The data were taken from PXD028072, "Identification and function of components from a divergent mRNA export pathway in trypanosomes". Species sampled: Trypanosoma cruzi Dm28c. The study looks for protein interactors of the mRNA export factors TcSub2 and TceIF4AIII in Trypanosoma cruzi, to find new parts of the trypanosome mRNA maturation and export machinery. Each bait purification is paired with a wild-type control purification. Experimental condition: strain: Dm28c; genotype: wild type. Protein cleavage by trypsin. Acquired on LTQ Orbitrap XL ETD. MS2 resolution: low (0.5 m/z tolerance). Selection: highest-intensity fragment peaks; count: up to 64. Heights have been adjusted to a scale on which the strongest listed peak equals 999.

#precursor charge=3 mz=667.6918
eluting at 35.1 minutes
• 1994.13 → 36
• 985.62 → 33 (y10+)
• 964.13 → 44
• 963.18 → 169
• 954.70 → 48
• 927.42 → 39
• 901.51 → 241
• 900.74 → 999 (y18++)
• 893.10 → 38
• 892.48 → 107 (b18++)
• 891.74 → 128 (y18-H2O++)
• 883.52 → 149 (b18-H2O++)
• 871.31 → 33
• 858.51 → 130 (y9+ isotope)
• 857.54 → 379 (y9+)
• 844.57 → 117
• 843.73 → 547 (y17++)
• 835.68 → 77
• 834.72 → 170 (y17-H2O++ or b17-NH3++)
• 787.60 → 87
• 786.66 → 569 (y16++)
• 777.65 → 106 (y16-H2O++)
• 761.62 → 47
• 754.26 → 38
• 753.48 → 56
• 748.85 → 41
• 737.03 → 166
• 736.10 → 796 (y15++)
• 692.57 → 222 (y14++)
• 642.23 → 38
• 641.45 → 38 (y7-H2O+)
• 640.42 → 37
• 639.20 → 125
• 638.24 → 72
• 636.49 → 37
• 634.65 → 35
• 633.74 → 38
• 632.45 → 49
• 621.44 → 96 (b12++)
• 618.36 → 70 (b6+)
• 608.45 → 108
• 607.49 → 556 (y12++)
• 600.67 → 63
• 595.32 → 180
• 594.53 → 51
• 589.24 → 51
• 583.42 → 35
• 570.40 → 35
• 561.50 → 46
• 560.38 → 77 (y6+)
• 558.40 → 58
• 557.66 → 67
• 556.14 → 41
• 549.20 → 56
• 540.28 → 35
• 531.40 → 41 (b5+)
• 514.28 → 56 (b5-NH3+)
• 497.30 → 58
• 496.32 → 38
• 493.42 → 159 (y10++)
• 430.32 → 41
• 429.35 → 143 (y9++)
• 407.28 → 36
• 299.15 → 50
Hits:
* SNNNTSAVVEKPTVATAVAK (prob. 99%)
Calculated monoisotopic mass: 2000.0538 Da | Matched intensity: 67% | Bond coverage: 11 of 19 | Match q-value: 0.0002 | Order not fixed by the main ion series: S1-N2, A7-V8, V9-E10, T13-V14, A15-V18, A19-K20